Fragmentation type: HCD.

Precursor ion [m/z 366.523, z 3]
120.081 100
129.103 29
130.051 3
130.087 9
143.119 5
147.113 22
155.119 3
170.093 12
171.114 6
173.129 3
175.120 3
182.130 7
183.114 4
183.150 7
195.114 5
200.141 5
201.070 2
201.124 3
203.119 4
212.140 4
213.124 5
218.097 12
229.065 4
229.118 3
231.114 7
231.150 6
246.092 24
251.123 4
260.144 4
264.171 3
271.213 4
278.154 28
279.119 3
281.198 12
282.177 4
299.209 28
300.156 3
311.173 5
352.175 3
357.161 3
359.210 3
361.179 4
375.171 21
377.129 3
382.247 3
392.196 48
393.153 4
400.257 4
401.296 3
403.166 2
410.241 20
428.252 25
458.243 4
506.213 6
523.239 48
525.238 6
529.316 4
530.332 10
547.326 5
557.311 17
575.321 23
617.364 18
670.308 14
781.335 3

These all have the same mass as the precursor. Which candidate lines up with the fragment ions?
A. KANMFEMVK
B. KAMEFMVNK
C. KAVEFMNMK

Option: C; peptide: KAVEFMNMK.

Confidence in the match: 99%
What each peak is: 120.081 = imm. F; 129.103 = y1-H2O; 130.087 = y1-NH3; 143.119 = int(AV-CO); 147.113 = y1; 171.114 = int(AV); 182.130 = b2-H2O; 183.114 = b2-NH3; 200.141 = b2; 201.124 = int(VE-CO); 218.097 = int(MN-CO); 229.118 = int(VE); 246.092 = int(MN); 251.123 = int(FM-CO); 260.144 = y2-H2O; 271.213 = a3; 278.154 = y2; 279.119 = int(FM); 281.198 = b3-H2O; 299.209 = b3; 300.156 = int(AVE); 375.171 = y3-NH3; 392.196 = y3; 400.257 = a4; 410.241 = b4-H2O; 428.252 = b4; 506.213 = y4-NH3; 523.239 = y4; 547.326 = a5; 557.311 = b5-H2O; 575.321 = b5; 670.308 = y5; 781.335 = y6-H2O